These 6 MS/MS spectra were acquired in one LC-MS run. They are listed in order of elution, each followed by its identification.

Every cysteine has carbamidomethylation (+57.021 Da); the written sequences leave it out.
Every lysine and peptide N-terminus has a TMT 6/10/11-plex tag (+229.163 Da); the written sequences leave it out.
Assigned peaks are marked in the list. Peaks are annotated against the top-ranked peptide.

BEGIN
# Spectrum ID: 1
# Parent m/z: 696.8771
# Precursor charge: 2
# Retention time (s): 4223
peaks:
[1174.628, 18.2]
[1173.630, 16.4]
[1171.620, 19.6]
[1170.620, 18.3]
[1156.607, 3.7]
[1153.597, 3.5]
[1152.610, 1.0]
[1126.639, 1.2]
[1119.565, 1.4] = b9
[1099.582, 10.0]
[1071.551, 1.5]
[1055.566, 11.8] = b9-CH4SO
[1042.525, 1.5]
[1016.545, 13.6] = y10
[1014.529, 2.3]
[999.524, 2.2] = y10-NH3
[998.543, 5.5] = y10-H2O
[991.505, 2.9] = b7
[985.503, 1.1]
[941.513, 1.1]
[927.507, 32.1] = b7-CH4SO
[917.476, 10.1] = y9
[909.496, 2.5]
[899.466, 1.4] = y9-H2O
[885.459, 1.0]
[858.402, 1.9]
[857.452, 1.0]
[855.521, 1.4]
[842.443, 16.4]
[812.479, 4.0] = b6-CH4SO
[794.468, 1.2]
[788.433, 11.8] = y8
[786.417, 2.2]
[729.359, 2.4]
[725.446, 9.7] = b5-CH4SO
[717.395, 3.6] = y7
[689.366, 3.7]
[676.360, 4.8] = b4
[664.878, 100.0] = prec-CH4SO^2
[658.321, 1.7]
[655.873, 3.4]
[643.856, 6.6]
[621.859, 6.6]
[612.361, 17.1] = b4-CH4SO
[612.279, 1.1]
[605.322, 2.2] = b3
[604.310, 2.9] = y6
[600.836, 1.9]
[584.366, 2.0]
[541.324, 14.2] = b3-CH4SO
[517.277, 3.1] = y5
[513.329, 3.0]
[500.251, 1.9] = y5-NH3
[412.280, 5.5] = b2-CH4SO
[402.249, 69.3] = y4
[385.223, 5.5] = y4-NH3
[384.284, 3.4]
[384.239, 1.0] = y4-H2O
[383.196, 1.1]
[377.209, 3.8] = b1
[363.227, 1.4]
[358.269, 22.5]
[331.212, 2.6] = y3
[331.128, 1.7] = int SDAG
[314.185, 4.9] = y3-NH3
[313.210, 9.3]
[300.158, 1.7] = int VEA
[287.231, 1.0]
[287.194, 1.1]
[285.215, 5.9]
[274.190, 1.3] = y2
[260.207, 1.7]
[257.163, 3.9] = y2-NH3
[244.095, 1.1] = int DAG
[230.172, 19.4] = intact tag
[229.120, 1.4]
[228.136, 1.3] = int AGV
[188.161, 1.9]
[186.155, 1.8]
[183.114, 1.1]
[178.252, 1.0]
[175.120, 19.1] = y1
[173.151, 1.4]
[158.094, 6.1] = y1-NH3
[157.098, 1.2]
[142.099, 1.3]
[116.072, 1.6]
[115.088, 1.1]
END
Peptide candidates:
* M[+15.9949]VEALSDAGVR [99%]
Bond coverage: 10 of 10 | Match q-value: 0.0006 | Observed mass: 1391.740 Da

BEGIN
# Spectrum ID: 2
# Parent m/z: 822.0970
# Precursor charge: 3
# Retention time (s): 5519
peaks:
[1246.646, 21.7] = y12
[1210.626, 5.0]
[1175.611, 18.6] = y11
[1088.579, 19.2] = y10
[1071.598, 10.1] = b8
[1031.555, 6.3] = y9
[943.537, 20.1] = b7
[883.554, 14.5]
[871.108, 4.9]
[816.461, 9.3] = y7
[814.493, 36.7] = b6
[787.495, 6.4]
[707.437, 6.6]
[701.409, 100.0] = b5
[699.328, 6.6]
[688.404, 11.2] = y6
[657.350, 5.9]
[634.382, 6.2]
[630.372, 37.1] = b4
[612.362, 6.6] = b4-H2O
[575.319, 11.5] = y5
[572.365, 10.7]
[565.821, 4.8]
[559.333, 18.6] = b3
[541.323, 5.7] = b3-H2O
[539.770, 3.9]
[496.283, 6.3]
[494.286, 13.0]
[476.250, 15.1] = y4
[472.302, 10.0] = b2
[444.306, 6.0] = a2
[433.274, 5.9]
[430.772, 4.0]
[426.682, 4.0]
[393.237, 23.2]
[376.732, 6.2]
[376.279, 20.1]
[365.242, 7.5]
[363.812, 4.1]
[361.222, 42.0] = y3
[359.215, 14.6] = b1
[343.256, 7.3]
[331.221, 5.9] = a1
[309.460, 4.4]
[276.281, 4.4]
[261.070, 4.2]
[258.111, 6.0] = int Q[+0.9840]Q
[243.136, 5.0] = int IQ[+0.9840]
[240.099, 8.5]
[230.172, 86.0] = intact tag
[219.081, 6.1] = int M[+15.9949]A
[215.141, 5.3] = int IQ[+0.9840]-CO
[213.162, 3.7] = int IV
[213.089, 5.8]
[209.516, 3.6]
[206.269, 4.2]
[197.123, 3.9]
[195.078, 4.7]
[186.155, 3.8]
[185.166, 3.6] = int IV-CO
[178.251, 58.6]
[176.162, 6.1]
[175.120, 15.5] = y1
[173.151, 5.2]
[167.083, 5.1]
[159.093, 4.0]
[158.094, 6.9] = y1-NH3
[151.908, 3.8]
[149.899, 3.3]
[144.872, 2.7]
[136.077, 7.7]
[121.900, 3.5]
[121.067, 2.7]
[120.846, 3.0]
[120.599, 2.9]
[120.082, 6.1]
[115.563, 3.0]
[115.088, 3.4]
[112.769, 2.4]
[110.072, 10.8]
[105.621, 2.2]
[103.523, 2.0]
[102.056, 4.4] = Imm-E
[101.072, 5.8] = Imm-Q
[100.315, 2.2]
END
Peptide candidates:
* EISAAIQ[+0.9840]QM[+15.9949]ASGSQQIVDSVR [90%]
Bond coverage: 18 of 20 | Observed mass: 2463.269 Da

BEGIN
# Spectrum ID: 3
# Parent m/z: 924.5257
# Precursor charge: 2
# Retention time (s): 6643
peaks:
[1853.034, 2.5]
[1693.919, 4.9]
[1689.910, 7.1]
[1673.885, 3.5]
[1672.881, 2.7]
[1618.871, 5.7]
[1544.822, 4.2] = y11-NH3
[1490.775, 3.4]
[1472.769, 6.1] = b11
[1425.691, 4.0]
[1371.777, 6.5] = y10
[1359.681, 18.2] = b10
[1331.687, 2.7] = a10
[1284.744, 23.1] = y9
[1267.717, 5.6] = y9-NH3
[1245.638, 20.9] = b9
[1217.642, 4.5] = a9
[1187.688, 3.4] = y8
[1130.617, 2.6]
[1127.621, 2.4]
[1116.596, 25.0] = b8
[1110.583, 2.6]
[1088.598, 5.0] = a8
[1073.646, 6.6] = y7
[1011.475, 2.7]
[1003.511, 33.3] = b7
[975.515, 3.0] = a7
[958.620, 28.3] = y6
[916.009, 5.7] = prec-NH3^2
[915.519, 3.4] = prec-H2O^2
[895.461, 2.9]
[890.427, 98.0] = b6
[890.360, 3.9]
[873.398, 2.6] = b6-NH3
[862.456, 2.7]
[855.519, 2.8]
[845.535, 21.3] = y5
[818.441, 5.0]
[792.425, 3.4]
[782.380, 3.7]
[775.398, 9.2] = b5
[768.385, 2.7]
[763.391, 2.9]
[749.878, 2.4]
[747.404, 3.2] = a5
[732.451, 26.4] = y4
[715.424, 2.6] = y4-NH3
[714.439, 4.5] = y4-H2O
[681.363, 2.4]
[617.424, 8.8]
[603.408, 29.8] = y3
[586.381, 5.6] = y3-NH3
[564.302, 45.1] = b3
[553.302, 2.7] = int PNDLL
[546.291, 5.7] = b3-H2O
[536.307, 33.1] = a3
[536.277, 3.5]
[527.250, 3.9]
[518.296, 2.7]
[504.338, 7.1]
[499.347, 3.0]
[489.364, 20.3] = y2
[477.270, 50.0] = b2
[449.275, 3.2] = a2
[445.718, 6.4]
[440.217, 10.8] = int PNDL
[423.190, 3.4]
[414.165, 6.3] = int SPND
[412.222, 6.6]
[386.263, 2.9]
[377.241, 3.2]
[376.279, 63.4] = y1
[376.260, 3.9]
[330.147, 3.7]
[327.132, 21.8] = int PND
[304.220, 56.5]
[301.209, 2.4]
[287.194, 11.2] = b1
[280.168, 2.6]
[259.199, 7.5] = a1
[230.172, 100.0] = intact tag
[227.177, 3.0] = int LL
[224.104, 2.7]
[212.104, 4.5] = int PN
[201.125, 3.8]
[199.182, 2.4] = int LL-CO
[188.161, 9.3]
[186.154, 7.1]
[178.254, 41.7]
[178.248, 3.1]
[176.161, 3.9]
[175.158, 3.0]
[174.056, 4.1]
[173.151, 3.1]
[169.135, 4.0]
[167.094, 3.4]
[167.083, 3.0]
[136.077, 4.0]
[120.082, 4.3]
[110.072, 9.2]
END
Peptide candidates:
* GW[+3.9949]SPNDLLENLK [90%]
Bond coverage: 11 of 11 | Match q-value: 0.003 | Observed mass: 1847.037 Da

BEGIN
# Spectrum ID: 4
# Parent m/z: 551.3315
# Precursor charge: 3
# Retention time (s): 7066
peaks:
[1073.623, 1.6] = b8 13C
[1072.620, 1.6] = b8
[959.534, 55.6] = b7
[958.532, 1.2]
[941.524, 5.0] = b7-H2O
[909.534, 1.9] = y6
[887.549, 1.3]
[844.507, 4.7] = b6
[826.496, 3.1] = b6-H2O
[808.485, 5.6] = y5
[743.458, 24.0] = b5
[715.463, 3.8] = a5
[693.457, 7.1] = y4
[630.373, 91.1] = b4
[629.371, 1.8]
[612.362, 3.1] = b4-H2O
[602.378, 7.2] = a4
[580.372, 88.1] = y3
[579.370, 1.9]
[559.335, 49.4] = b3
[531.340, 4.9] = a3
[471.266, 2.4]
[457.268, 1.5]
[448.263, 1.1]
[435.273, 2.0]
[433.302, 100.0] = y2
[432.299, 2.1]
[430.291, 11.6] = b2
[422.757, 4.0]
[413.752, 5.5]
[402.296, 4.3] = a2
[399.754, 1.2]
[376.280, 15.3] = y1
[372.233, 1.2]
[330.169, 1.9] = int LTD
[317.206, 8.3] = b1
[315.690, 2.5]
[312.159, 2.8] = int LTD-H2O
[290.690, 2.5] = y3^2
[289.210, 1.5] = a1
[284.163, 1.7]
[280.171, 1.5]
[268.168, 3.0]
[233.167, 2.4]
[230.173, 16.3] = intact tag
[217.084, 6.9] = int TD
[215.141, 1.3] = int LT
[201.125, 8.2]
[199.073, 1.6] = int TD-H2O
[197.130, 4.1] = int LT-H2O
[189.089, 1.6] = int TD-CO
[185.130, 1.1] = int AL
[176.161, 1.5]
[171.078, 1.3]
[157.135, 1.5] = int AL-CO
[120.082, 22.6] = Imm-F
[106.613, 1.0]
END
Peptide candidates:
* SIEALTDIFGK [99%]
Bond coverage: 10 of 10 | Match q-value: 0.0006 | Observed mass: 1650.973 Da

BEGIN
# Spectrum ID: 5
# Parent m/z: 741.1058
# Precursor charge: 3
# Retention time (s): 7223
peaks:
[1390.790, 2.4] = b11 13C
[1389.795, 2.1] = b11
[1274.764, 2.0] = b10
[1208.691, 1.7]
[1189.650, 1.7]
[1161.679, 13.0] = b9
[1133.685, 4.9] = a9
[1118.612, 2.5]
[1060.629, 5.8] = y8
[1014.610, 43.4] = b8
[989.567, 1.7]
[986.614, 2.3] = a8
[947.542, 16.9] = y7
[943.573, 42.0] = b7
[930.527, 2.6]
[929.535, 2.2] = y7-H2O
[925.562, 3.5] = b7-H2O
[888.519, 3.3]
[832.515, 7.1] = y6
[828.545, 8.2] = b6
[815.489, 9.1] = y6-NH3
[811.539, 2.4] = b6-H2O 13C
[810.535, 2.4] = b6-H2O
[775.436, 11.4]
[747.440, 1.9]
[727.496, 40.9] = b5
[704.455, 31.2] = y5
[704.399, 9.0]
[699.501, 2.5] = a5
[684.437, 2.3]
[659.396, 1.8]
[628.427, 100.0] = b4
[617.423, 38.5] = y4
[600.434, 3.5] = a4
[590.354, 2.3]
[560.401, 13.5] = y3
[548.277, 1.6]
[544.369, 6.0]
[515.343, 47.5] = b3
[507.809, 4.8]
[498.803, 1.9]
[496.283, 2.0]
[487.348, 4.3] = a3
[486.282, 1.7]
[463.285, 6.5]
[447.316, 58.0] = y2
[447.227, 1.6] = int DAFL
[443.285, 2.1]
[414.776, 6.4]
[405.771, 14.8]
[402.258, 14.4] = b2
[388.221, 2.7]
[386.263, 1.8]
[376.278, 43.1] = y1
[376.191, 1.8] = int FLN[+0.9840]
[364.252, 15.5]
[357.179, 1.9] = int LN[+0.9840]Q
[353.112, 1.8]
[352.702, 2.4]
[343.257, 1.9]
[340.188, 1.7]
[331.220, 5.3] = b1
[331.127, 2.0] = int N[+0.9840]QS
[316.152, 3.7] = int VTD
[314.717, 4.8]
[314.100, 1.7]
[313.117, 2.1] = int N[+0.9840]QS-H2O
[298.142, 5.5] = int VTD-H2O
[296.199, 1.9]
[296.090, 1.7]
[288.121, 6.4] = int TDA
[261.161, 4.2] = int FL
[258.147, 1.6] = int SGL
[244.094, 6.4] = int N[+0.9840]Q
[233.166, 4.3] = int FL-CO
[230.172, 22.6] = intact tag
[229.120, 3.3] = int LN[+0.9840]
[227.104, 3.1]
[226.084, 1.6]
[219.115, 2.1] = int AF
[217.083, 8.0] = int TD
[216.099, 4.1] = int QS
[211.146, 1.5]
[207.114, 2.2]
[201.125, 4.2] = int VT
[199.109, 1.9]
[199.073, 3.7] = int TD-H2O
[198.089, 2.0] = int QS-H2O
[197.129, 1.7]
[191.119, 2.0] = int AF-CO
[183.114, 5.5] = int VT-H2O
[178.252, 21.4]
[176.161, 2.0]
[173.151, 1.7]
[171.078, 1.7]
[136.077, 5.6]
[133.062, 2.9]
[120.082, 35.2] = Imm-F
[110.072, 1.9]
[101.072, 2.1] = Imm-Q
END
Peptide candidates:
* TALLVTDAFLN[+0.9840]QSGLAK [99%]
Bond coverage: 16 of 16 | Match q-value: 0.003 | Observed mass: 2220.296 Da

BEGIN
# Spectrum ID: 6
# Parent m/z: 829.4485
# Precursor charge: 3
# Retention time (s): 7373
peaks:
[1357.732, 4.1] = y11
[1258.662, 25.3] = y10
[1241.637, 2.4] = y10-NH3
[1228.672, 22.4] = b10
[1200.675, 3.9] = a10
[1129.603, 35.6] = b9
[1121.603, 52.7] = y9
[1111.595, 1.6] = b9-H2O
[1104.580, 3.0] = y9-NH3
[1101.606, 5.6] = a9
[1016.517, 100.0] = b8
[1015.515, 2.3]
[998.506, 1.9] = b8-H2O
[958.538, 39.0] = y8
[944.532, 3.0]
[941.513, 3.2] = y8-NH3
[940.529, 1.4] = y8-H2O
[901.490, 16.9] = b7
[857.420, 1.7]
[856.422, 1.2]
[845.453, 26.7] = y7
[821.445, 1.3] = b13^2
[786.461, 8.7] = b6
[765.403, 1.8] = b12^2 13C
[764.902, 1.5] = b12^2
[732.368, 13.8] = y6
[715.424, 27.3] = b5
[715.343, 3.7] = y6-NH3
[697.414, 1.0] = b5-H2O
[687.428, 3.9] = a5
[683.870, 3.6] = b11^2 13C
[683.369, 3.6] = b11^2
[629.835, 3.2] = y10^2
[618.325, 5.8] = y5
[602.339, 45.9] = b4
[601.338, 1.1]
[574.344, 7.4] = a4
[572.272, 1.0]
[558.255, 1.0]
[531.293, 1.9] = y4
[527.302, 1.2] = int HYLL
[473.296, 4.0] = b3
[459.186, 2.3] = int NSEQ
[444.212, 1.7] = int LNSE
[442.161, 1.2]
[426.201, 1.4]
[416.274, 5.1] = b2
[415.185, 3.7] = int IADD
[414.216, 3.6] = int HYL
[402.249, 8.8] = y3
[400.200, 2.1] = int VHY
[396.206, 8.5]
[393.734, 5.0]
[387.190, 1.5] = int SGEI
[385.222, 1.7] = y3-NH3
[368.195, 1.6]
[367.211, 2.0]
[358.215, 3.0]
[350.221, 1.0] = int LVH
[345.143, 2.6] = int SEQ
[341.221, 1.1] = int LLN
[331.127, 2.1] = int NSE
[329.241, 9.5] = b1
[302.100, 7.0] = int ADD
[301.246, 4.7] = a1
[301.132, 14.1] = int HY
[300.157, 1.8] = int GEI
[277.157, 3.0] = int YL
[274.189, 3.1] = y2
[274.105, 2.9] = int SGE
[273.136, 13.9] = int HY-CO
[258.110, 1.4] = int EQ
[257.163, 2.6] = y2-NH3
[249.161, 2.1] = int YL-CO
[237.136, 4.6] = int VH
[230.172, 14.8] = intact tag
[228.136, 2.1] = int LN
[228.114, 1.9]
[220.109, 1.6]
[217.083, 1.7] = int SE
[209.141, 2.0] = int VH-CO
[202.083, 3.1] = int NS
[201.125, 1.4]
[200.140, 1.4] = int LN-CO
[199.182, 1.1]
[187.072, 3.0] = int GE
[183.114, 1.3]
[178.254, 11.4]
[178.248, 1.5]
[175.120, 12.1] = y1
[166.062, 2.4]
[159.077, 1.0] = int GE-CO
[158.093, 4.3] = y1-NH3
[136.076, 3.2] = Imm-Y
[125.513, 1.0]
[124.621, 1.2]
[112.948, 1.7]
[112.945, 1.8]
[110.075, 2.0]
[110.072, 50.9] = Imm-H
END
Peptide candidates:
* VSGEIADDLVHYLLNSEQVR [99%]
Bond coverage: 19 of 19 | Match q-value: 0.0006 | Observed mass: 2485.324 Da

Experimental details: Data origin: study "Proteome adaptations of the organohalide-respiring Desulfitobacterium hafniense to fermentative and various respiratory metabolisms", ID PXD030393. The sample under study is from Desulfitobacterium hafniense DCB-2. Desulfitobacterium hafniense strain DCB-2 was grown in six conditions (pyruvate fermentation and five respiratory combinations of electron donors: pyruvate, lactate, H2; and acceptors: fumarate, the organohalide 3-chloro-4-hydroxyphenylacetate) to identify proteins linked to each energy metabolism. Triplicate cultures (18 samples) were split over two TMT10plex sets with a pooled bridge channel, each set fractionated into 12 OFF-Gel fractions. Recorded for this sample: strain: DCB-2; material: cells; extract: OFF-Gel peptide fraction; fraction: 01. Digested with trypsin. Instrument: Orbitrap Fusion Lumos (fragmentation by HCD).